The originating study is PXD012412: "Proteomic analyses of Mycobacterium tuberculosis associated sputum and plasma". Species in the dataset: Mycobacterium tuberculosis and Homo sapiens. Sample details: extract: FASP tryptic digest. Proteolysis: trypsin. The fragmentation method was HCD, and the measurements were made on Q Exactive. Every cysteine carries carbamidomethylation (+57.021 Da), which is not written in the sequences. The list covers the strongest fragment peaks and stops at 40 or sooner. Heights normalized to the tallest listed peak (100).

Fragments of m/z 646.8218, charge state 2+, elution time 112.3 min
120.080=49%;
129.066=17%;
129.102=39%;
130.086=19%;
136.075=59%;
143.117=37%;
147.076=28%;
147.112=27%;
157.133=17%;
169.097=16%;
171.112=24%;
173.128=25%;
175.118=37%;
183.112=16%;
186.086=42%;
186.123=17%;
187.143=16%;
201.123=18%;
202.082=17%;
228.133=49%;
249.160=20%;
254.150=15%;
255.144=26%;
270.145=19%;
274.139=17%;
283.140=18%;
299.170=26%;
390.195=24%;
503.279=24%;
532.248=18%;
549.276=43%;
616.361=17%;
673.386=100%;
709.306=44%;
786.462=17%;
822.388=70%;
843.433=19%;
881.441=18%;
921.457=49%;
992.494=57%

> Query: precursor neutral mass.
Neutral mass: 1291.629 Da; formula: (m/z − 1.00728) × 2.

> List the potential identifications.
{"GGSVAVLCPYNR": 0.99}

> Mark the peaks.
136.075 (Imm-Y), 175.118 (y1+), 202.082 (b3+), 283.140 (b4-H2O+), 532.248 (y4-NH3+), 549.276 (y4+), 709.306 (y5+), 822.388 (y6+), 921.457 (y7+), 992.494 (y8+)

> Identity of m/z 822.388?
m/z 822.388 is labelled y6+, which refers to the last 6 residues (LCPYNR), charge 1+.